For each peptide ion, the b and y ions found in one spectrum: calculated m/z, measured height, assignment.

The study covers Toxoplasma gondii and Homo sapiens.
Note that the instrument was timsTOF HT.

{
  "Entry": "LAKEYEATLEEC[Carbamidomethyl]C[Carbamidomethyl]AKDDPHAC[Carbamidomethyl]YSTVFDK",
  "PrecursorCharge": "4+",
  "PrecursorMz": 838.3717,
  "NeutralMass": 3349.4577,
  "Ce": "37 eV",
  "mzs": [442.266,508.277,510.229,614.277,662.803,696.356,720.317,777.830,799.347,805.409,859.420,906.457,956.427,957.411,1013.940,1019.450,1019.541,1037.427,1090.487,1101.948,1148.583,1166.515],
  "intensities": [0.203,0.273,0.225,0.304,1.000,0.132,0.119,0.167,0.220,0.145,0.137,0.119,0.145,0.101,0.458,0.119,0.163,0.176,0.256,0.234,0.141,0.185],
  "ann": ["b4","y4","y8 2+","y10 2+","y11 2+","y6","y12 2+","y13 2+","b13 2+","b7","y7","b8","b16 2+","y16 2+","b17 2+","y8","b9","y17 2+","y9","y18 2+","b10","b20 2+"]
}

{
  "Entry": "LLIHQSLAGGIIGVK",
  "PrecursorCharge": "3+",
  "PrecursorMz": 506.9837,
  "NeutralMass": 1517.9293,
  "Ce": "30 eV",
  "mzs": [303.192,416.287,477.318,529.371,590.346,605.377,643.414,646.888,692.409,714.451,805.493,827.535,914.567,1042.625],
  "intensities": [0.271,0.355,0.262,0.607,0.393,0.243,1.000,0.514,0.542,0.720,0.215,0.411,0.299,0.542],
  "ann": ["b5 2+","y4","b4","y5","y12 2+","b5","y7","y13 2+","b6","y8","b7","y9","y10","y11"]
}

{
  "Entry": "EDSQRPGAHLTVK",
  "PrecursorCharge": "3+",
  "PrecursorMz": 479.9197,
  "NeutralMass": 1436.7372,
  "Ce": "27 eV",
  "mzs": [347.229,411.745,460.313,489.723,489.796,546.265,597.341,616.269,654.855,668.409,725.430,822.483,841.380],
  "intensities": [0.541,0.408,0.388,0.439,0.837,0.490,1.000,0.286,0.755,0.725,0.347,0.337,0.418],
  "ann": ["y3","y8 2+","y4","b9 2+","y9 2+","b10 2+","y11 2+","b5","y12 2+","y6","y7","y8","b8"]
}